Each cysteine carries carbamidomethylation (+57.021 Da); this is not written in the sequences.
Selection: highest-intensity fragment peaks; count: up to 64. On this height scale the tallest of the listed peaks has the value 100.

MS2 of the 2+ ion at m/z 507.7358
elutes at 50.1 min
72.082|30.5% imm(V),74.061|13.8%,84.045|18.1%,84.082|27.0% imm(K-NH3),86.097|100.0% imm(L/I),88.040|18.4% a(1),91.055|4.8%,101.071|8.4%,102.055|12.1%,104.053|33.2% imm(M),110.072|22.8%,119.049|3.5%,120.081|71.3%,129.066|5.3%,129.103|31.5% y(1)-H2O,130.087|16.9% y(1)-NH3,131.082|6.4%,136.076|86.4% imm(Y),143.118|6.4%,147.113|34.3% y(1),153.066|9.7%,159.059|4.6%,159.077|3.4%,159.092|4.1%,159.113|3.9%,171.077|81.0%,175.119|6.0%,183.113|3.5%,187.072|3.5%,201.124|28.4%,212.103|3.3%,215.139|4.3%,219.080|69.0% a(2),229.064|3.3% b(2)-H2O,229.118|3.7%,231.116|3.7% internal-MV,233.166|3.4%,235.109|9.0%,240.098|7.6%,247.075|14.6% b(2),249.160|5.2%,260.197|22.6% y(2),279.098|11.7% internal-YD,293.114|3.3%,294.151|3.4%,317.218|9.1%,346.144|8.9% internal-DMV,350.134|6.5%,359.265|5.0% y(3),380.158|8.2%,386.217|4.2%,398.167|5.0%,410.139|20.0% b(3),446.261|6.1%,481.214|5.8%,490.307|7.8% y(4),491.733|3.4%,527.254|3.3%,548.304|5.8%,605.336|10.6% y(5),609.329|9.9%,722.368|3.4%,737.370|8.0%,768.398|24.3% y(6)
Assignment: DMYDMVLK
How sure: 99%
Mods: none
Chemical formula: C44H71N9O14S2
Mass error: +0.8 ppm
Share of listed intensity explained: 57%
Bond coverage: 6 of 7
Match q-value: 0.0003

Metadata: The digest was prepared with trypsin. Spectra were acquired by HCD fragmentation.